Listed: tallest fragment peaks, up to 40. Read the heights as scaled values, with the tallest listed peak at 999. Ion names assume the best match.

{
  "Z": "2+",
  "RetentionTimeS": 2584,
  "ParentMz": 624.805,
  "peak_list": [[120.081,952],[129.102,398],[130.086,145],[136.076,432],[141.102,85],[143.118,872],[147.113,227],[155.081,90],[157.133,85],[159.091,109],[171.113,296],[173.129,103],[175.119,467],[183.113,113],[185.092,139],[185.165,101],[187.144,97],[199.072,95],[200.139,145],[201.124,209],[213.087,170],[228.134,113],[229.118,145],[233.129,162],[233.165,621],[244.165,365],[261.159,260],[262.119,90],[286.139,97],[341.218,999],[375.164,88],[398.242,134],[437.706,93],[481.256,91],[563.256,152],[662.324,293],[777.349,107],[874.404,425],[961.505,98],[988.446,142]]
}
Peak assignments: 175.12 is y1 +R; 563.26 is y4 +SWD; 662.32 is y5 +V; 777.35 is y6 +D; 874.40 is y7 +P; 437.71 is y7²⁺; 988.45 is y8 +N; 261.16 is b2 +LF; 233.17 is a2; 120.08 is immonium F; 159.09 is immonium W
Peptide: LFNPDVSWDR
Match probability: 99%
Elemental formula: C57H81N15O17
Calculated monoisotopic mass: 1247.5935 Da
Share of listed intensity explained: 37%
Backbone bonds with an ion: 6 of 9
Protein's organism: Mus musculus
Neutral mass: 1247.595 Da
Cleavage: one end was not made by the enzyme

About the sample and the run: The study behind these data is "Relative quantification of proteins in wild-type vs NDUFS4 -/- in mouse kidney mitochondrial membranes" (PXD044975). organism=Mus musculus. Recorded for this sample: material: kidney mitochondrial membranes; genotype: wild type; health: healthy; time: age 4-5 weeks. The peptides result from digestion with trypsin. For these measurements the instrument was Q Exactive HF and fragmentation was done by HCD.